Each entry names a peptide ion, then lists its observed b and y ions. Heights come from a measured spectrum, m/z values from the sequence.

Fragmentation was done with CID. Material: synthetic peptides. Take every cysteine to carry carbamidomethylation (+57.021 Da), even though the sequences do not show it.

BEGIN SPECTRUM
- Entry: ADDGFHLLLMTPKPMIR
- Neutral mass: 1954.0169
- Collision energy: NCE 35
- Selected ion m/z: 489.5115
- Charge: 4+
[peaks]
175.119, 0.01 y1
187.071, 0.22 b2
215.469, 0.01 y5+++
258.652, 0.01 y4++
281.502, 0.01 y7+++
288.203, 0.02 y2
302.098, 0.08 b3
322.127, 0.03 b6++
325.182, 0.03 y8+++
359.120, 0.11 b4
362.877, 0.02 y9+++
371.226, 0.06 y6++
378.669, 0.02 b7++
400.572, 0.02 y10+++
419.243, 0.01 y3
421.749, 0.15 y7++
435.211, 0.06 b8++
438.266, 0.12 y11+++
480.583, 0.70 b13+++
483.953, 0.11 y12+++
506.188, 0.01 b5
516.296, 0.06 y4
532.975, 0.21 y13+++
543.812, 0.26 y9++
551.983, 1.00 y14+++
556.614, 0.01 b15+++
557.273, 0.01 b10++
594.309, 0.02 b16+++
600.354, 0.17 y10++
607.797, 0.04 b11++
643.247, 0.02 b6
644.391, 0.01 y5
656.896, 0.11 y11++
720.371, 0.01 b13++
725.425, 0.05 y12++
741.444, 0.01 y6
756.331, 0.01 b7
827.470, 0.01 y14++
834.418, 0.01 b15++
842.492, 0.01 y7
869.415, 0.01 b8
884.984, 0.03 y15++
890.960, 0.01 b16++
982.499, 0.01 b9
1214.587, 0.01 b11
END SPECTRUM

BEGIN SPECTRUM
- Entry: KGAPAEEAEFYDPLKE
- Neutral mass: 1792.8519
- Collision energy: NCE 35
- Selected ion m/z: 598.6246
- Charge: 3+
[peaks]
186.124, 0.01 b2
195.123, 0.01 y3++
213.129, 0.01 b5++
243.650, 0.01 y4++
257.161, 0.01 b3
276.155, 0.05 y2
301.163, 0.01 y5++
342.172, 0.01 b7++
354.214, 0.01 b4
377.690, 0.02 b8++
382.695, 0.02 y6++
389.239, 0.01 y3
425.251, 0.01 b5
442.211, 0.08 b9++
456.229, 0.05 y7++
486.292, 0.12 y4
515.746, 0.17 b10++
520.750, 0.01 y8++
554.293, 0.03 b6
556.269, 0.02 y9++
601.319, 0.01 y5
620.790, 0.01 y10++
654.791, 0.08 b12++
683.336, 0.05 b7
685.312, 0.01 y11++
703.317, 0.03 b13++
754.373, 0.05 b8
759.859, 0.32 b14++
764.383, 0.14 y6
769.357, 0.01 y13++
804.875, 0.01 y14++
823.907, 1.00 b15++
833.386, 0.01 y15++
883.416, 0.09 b9
911.451, 0.06 y7
1030.484, 0.04 b10
1040.494, 0.02 y8
1111.531, 0.01 y9
1193.547, 0.01 b11
1240.573, 0.01 y10
1308.574, 0.02 b12
1518.711, 0.01 b14
END SPECTRUM

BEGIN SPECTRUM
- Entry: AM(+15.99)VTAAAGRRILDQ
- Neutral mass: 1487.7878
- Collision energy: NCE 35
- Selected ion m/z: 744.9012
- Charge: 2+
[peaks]
219.080, 0.01 b2
262.103, 0.01 y2
318.148, 0.01 b3
375.187, 0.01 y3
419.196, 0.01 b4
429.251, 0.01 y7++
464.770, 0.01 y8++
488.271, 0.01 y4
490.233, 0.01 b5
500.288, 0.01 y9++
501.269, 0.01 b10++
535.807, 0.01 y10++
557.811, 0.01 b11++
561.270, 0.01 b6
586.331, 0.01 y11++
614.353, 0.02 b12++
635.865, 0.02 y12++
644.373, 0.02 y5
671.867, 1.00 b13++
689.329, 0.01 b8
709.383, 0.01 y13++
800.474, 0.01 y6
845.430, 0.01 b9
857.495, 0.01 y7
928.532, 0.01 y8
999.569, 0.01 y9
1001.531, 0.01 b10
1114.615, 0.01 b11
1227.699, 0.01 b12
1342.726, 0.01 b13
END SPECTRUM